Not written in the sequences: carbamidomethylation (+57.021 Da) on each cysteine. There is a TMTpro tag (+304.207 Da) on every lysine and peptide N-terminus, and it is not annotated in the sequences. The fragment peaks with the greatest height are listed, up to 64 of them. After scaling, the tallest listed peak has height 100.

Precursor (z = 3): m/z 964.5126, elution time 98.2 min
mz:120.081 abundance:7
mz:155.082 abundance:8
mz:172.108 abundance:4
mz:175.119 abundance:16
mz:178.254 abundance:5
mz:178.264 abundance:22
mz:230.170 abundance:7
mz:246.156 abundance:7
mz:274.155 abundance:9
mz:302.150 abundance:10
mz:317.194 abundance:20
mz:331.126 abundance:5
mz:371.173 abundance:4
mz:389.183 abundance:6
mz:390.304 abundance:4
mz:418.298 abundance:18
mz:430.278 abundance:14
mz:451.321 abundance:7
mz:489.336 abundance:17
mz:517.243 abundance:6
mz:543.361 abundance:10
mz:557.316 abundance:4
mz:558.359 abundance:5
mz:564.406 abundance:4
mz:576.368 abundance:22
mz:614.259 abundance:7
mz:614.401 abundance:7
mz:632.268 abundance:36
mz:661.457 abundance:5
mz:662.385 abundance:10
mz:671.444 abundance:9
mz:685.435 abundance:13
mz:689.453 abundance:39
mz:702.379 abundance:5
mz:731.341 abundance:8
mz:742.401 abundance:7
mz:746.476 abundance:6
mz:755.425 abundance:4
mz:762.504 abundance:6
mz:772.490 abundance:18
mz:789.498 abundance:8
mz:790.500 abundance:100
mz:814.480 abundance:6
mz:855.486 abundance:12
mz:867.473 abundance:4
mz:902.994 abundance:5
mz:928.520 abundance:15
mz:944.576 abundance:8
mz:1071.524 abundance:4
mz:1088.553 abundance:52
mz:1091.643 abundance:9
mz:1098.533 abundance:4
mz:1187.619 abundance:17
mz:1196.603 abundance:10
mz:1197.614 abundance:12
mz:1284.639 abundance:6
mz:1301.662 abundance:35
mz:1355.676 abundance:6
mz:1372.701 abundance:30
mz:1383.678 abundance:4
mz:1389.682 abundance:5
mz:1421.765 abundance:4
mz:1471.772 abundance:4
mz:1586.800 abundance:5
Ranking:
1. ESCKPIWWPEDIPWANVR: good, 90%
Chemical formula: C122[13C]14H201N29[15N]4O34S
Theoretical neutral mass: 2890.5086 Da
Intensity explained: 10%
Cleavages seen: 7 of 17
Protein's organism: Mus musculus
Order not fixed by the main ion series: E1-K4, P5-I6, P9-D11, P13-V17
Annotation:
  175.119 y1
  557.316 b4^2
  662.385 b6^2
  742.401 y6
  755.425 b7^2
  855.486 y7
  1196.603 y10
  1197.614 y10 13C
Likely also present: LASLTPGFSGADVANVCNEAALIAAR [z=3] - y2 246.156, y3 317.194, y4 430.278, b2 489.336, y5 543.361, b3 576.368, y6 614.401, y7 685.435, b4 689.453, b5 790.500, y8 814.480, y9 928.520, b7 944.576, y10 1088.553, b8 1091.643, y11 1187.619, y12 1301.662, y13 1372.701, b12 1421.765, y14 1471.772, y15 1586.800

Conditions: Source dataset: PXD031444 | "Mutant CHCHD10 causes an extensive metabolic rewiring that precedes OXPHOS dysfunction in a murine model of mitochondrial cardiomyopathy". Sample: Mus musculus. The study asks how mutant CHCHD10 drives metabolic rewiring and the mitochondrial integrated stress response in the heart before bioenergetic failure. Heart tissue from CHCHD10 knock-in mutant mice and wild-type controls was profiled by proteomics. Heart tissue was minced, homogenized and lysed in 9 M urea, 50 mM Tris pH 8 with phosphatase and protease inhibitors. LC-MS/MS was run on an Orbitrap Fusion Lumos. Recorded for this sample: material: heart. Digestion of the proteins employed trypsin. Spectra were recorded on Orbitrap Fusion Lumos using HCD fragmentation.